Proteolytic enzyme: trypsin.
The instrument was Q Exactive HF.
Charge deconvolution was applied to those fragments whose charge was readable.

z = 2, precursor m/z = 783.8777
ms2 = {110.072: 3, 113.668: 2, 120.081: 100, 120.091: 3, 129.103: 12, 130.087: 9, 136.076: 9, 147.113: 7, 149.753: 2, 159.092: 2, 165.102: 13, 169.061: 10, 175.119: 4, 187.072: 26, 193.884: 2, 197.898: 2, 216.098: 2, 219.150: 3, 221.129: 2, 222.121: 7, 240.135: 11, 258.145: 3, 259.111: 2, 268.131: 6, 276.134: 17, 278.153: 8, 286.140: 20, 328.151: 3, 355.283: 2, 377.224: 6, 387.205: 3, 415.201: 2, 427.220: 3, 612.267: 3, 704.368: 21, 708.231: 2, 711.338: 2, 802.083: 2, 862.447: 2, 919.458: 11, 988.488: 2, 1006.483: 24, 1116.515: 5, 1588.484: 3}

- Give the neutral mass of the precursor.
  Using (m/z − 1.00728) × 2, the mass is 1565.741 Da.

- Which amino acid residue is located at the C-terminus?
  Lysine, K.

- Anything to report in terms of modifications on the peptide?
  No, nothing to report.

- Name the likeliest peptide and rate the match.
  EGVFQSGGTPTEVMK
Match confidence: 99%

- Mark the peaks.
  120.081 is immonium F | 129.103 is y1-H2O | 130.087 is y1-NH3 | 147.113 is y1 | 169.061 is b2-H2O | 187.072 is b2 | 216.098 is internal QS | 258.145 is a3 | 268.131 is b3-H2O | 276.134 is internal FQ | 278.153 is y2 | 286.140 is b3 | 328.151 is internal PTE | 377.224 is y3 | 415.201 is b4-H2O | 427.220 is internal PTEV | 704.368 is y6 | 862.447 is y8 | 919.458 is y9 | 988.488 is y10-H2O | 1006.483 is y10